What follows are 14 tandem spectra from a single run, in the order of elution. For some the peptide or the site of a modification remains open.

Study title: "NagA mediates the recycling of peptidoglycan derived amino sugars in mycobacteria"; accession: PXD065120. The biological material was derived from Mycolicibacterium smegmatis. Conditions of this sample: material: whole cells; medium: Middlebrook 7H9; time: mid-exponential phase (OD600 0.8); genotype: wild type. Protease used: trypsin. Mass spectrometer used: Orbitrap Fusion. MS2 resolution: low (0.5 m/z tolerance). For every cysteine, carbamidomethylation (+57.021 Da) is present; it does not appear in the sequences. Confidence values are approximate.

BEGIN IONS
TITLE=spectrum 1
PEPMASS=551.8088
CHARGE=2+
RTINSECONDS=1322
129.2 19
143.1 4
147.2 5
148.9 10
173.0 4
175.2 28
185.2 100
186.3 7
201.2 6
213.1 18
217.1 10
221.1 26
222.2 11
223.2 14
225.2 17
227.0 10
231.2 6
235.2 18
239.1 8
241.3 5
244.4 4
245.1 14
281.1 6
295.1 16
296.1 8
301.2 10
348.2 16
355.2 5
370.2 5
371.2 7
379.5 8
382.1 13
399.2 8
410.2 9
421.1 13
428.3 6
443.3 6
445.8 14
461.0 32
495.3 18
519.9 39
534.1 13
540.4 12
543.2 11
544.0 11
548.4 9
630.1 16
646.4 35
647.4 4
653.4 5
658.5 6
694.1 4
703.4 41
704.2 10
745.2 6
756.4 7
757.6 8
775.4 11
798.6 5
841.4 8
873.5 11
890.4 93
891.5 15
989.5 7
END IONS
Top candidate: LVDEGKLSNK - 99%
Measured neutral mass: 1101.603 Da
Fragment annotation:
y1	147.2
y3	348.2
y5^2	295.1
y6	646.4
y7	775.4
y8	890.4
y8^2	445.8
y9	989.5
y9^2	495.3
b2	213.1
y4-H2O	443.3
a2	185.2
y6 isotope	647.4
y8 isotope	891.5

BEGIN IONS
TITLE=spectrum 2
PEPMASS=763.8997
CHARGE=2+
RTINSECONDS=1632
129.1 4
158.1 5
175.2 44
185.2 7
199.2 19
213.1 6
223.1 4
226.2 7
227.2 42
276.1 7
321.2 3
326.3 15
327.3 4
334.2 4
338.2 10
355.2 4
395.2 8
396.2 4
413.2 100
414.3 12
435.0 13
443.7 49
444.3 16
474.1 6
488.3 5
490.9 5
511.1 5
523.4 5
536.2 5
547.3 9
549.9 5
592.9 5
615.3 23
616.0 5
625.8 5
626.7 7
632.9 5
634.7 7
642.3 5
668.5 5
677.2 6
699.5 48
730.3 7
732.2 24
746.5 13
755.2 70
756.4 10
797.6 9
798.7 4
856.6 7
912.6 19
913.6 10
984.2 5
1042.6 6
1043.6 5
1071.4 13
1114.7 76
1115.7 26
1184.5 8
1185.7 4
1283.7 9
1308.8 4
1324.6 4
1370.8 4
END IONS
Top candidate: ILVLSDRDSDHTR - 99%
Measured neutral mass: 1525.785 Da
Fragment annotation:
y1	175.2
y2	276.1
y3	413.2
y5	615.3
y6	730.3
y7^2	443.7
b2	227.2
b3	326.3
b7	797.6
b8	912.6
b10	1114.7
y1-NH3	158.1
y3-H2O	395.2
y7-H2O^2	435.0
y9-NH3	1071.4
y10-NH3	1184.5
y11-NH3	1283.7
a2	199.2
a12	1324.6
parent-H2O^2	755.2
y3 isotope	414.3
b7 isotope	798.7
b8 isotope	913.6
b10 isotope	1115.7
y10-NH3 isotope	1185.7

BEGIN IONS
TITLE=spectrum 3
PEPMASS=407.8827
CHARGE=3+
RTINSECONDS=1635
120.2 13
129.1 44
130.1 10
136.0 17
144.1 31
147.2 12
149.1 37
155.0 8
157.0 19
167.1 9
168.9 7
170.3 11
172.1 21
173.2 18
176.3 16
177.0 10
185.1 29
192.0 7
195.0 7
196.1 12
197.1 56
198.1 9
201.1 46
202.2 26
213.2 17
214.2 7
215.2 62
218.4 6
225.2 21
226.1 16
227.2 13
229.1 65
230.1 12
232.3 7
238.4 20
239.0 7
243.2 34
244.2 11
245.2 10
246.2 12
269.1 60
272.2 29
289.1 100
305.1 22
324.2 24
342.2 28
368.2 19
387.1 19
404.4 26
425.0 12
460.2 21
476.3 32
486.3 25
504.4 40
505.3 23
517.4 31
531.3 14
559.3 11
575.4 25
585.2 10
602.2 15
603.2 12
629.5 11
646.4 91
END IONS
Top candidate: FRVTVNTDNR - 99%
Measured neutral mass: 1220.626 Da
Fragment annotation:
y2	289.1
y3	404.4
b4	504.4
imm(F)	120.2

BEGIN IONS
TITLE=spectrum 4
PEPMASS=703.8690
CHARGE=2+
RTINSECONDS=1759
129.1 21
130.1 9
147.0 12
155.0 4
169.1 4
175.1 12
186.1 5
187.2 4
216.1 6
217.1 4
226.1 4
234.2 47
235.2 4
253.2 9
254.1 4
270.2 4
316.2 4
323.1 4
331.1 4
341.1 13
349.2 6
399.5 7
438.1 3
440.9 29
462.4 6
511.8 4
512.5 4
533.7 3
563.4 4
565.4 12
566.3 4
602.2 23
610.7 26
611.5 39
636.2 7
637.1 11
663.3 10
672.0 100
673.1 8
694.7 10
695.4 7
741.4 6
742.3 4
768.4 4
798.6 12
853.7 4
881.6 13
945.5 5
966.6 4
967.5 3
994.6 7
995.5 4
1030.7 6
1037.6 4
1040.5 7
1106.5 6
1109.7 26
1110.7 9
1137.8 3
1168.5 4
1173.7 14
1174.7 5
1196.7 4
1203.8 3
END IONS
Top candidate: LRELTGAGM[Oxidation]LDSK - 99%
Measured neutral mass: 1405.723 Da
Fragment annotation:
y1	147.0
y2	234.2
y3	349.2
y4	462.4
y11	1137.8
b2	270.2
b3	399.5
b4	512.5
b7	741.4
b8	798.6
b9	945.5
b11	1173.7
y3-H2O	331.1
b2-NH3	253.2
a10	1030.7
b11 isotope	1174.7

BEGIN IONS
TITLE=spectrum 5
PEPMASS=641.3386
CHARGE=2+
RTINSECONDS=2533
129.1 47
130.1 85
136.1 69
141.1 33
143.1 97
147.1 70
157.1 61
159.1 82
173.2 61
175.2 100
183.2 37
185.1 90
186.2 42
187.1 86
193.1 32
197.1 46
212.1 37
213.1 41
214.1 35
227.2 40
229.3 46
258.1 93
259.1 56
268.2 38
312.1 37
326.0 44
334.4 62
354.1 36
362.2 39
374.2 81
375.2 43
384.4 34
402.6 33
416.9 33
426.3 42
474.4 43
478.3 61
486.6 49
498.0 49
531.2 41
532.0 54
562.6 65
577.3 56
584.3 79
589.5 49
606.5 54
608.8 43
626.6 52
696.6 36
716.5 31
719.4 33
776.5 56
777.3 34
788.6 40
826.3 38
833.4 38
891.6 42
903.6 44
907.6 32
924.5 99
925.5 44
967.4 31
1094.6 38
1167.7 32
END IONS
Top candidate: SRFGEVQVGFR - 90%
Measured neutral mass: 1280.663 Da
Fragment annotation:
y1	175.2
y4	478.3
y5	606.5
y8	891.6
b5	577.3
b8	903.6
y1-H2O	157.1

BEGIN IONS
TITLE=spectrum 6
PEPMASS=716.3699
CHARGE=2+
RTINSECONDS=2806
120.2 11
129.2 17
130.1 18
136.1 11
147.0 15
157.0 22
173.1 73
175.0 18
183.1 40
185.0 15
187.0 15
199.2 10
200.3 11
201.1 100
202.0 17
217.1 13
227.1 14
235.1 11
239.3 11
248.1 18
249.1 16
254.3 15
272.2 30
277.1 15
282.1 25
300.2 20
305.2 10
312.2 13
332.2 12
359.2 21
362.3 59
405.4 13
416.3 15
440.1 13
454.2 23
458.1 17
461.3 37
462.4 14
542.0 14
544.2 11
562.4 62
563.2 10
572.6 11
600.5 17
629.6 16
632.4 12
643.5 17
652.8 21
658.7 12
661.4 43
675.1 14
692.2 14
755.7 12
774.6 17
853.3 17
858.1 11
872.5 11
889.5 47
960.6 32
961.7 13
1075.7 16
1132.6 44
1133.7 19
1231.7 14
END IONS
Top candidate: EAVGDADIVTVGGTK - 99%
Measured neutral mass: 1430.725 Da
Fragment annotation:
y1	147.0
y2	248.1
y3	305.2
y4	362.3
y5	461.3
y6	562.4
y7	661.4
y8	774.6
y9	889.5
y10	960.6
y11	1075.7
y12	1132.6
y13	1231.7
b2	201.1
b3	300.2
y1-H2O	129.2
y1-NH3	130.1
y9-NH3	872.5
b2-H2O	183.1
b3-H2O	282.1
b5-H2O	454.2
a2	173.1
a3	272.2
y5 isotope	462.4
y6 isotope	563.2
y10 isotope	961.7
y12 isotope	1133.7

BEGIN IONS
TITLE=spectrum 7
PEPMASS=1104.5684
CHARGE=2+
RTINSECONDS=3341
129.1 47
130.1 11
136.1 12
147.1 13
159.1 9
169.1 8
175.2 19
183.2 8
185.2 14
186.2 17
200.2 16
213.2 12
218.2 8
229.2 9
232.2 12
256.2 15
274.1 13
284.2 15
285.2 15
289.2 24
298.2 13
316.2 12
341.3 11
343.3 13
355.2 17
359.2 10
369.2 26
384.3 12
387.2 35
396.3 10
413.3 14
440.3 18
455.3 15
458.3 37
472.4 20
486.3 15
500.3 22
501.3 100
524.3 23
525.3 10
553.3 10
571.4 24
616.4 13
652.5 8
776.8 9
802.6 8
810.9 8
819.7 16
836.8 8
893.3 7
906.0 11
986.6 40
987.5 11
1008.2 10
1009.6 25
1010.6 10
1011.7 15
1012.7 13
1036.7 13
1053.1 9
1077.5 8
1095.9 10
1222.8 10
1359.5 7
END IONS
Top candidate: LDSALAKPAVQQPSWDPDAAK - 99%
Measured neutral mass: 2207.122 Da
Fragment annotation:
y1	147.1
y2	218.2
y3	289.2
y5	501.3
y6	616.4
y9	986.6
y15^2	819.7
b2	229.2
b3	316.2
b4	387.2
b5	500.3
b6	571.4
b12	1222.8
y1-H2O	129.1
y2-H2O	200.2
b3-H2O	298.2
b4-H2O	369.2
b6-H2O	553.3
b11-NH3	1077.5
a4	359.2
a5	472.4
parent-H2O^2	1095.9
imm(W)	159.1
y9 isotope	987.5

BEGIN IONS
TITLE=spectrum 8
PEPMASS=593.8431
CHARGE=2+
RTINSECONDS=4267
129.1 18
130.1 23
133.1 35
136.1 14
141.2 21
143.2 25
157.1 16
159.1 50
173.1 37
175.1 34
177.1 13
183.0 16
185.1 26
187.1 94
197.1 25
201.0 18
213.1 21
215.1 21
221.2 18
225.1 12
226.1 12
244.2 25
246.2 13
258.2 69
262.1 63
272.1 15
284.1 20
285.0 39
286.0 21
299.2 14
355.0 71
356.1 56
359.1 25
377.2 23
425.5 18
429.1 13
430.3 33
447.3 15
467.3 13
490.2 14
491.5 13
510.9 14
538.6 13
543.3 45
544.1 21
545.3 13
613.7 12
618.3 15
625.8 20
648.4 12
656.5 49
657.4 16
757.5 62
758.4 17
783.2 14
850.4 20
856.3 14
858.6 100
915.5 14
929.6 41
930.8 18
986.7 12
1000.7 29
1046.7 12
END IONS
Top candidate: GEAATTLLALAR - 99%
Measured neutral mass: 1185.672 Da
Fragment annotation:
y1	175.1
y2	246.2
y5	543.3
y6	656.5
y7	757.5
y8	858.6
y9	929.6
y10	1000.7
b2	187.1
b3	258.2
y1-H2O	157.1
a2	159.1
y4 or b5	430.3
y5 isotope	544.1
y6 isotope	657.4
y7 isotope	758.4
y9 isotope	930.8

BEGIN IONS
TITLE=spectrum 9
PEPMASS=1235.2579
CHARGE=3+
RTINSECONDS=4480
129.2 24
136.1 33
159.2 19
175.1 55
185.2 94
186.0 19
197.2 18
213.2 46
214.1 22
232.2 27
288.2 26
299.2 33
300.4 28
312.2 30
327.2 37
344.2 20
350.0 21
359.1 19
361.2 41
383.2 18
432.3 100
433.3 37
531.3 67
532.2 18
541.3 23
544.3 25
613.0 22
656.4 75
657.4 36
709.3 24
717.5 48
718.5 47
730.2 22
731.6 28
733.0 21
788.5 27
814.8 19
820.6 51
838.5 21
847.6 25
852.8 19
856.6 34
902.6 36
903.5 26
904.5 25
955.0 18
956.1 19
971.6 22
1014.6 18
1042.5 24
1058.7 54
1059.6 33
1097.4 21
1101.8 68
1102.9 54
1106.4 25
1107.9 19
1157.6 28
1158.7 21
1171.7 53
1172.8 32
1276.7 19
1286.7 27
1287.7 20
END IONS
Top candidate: DAQGVDAAKLFLTHMIAHHEGAIDMAQEEVNEGR - 55% / PTGWFQVAWSDEVGVGDVRAMKYFGQEMVAWR via the M+1 peak - 5%
Measured neutral mass: 3702.752 Da
Fragment annotation under the best match:
y1	175.1
y2	232.2
y3	361.2
y13^2	731.6
b22^2	1157.6
b9-H2O	838.5
a2	159.2
y3-NH3 or a4	344.2
b9 or b16^2	856.6

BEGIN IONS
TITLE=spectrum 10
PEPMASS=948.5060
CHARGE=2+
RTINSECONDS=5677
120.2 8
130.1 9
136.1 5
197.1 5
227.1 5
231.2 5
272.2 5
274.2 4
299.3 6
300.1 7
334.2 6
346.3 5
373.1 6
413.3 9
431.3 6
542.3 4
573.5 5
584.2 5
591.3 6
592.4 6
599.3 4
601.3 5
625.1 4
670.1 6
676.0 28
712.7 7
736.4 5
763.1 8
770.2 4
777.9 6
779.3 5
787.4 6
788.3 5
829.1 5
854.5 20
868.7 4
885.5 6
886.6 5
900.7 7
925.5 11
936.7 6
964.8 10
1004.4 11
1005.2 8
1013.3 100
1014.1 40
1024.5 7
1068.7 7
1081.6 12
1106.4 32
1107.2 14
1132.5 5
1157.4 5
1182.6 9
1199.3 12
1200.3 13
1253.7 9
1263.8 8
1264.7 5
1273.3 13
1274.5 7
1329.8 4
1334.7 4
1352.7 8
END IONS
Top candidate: MVLSIVATGVAPGSFYQR - 90%
Measured neutral mass: 1894.997 Da
Fragment annotation:
y7	854.5
y8	925.5
y10	1081.6
y11	1182.6
y12	1253.7
y13	1352.7
b2	231.2
b4	431.3
y13-H2O	1334.7
b4-H2O	413.3
imm(F)	120.2
imm(Y)	136.1

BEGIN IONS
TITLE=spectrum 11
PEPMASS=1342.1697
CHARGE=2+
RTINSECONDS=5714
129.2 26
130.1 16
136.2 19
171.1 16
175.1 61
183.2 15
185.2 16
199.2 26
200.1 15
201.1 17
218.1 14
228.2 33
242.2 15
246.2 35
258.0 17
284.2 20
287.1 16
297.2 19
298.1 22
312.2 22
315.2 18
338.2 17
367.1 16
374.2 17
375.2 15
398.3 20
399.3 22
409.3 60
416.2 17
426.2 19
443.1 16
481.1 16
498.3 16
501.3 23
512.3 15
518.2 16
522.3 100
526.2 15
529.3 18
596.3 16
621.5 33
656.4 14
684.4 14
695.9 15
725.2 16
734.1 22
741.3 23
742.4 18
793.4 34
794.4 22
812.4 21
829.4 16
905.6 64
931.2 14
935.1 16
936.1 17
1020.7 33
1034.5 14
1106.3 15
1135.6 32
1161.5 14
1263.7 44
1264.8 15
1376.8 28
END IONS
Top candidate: GGSLQSGNGAYTLTLQDDGNLVLYAR - 99%
Measured neutral mass: 2682.325 Da
Fragment annotation:
y1	175.1
y2	246.2
y3	409.3
y4	522.3
y5	621.5
y8	905.6
y9	1020.7
y10	1135.6
y11	1263.7
y12	1376.8
b4	315.2
b5	443.1
b10	829.4
y2-H2O	228.2
b4-H2O	297.2
b5-NH3	426.2
b6-H2O	512.3
b8-NH3	684.4
b9-NH3	741.3
b10-NH3	812.4
imm(Y)	136.2
y11 isotope	1264.8

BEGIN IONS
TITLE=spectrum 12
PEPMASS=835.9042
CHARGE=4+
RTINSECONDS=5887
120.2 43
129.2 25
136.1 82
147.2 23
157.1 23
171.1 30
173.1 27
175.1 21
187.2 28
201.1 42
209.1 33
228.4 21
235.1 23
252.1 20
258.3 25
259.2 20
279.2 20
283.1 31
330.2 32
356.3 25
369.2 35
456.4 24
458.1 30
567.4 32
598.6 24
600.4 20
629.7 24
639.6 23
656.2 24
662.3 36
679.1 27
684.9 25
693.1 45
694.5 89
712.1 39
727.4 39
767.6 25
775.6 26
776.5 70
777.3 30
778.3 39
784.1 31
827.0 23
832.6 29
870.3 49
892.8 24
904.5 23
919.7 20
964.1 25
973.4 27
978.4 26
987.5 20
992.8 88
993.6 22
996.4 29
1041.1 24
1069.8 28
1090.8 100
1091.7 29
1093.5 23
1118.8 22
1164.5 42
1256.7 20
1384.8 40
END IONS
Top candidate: EGAEEYVFYDGPPFANGLPHYGHLLTGYVK - 90%
Measured neutral mass: 3339.588 Da
Fragment annotation:
y1	147.2
y5	567.4
y9	987.5
y12	1384.8
y12^2	693.1
y16^2	870.3
y18^2	992.8
y18^3	662.3
y19^2	1041.1
y19^3	694.5
y20^2	1069.8
b2	187.2
b3	258.3
b7	778.3
b27^3	978.4
y1-H2O	129.2
y7-H2O	775.6
b4-H2O	369.2
imm(F)	120.2
imm(Y)	136.1

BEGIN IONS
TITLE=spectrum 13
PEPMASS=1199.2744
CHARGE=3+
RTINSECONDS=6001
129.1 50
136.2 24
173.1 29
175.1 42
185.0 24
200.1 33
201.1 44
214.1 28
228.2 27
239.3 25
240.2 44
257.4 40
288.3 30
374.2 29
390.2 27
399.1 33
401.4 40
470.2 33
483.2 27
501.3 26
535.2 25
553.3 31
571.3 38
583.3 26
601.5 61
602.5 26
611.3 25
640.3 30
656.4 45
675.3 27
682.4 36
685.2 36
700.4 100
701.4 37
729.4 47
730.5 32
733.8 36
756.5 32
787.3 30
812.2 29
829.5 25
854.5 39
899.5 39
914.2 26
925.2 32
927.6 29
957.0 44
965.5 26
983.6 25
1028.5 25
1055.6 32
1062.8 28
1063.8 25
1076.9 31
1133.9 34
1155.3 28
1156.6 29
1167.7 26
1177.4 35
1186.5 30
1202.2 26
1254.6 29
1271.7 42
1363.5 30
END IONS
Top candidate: ELRAETPEQQQLSLLDDSDGVDEQAVQTVILR - 90%
Measured neutral mass: 3594.801 Da
Fragment annotation:
y1	175.1
y2	288.3
y3	401.4
y3^2	201.1
y5	601.5
y6	729.4
y8	899.5
y10	1156.6
y11	1271.7
b3^2	200.1
b4	470.2
b6	700.4
y4-NH3	483.2
y11-NH3	1254.6
b3 or b7^2	399.1
y5 isotope	602.5
b6 isotope	701.4

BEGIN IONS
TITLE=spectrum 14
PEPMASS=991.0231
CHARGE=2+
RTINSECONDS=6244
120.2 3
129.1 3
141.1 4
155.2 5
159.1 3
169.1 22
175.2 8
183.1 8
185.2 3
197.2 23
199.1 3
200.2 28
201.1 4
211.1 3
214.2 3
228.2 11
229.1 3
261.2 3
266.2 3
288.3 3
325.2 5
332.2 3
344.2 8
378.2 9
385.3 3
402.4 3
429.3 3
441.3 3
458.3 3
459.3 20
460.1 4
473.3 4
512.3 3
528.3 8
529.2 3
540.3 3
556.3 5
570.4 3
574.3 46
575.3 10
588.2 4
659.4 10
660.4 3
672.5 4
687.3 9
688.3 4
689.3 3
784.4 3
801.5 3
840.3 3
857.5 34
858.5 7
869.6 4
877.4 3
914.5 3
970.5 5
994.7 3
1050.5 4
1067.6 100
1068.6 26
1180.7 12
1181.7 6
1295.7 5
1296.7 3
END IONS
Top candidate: NIPVFDDLPLPADTANLR - 99%
Measured neutral mass: 1980.032 Da
Fragment annotation:
y1	175.2
y2	288.3
y3	402.4
y4	473.3
y5	574.3
y8	857.5
y9	970.5
y10	1067.6
y11	1180.7
y12	1295.7
b2	228.2
b3	325.2
b7	801.5
b8	914.5
y3-NH3	385.3
y5-H2O	556.3
y6-NH3	672.5
y10-NH3	1050.5
b2-NH3	211.1
b7-NH3	784.4
a2	200.2
imm(F)	120.2
y5 isotope	575.3
y8 isotope	858.5
y10 isotope	1068.6
y11 isotope	1181.7
y12 isotope	1296.7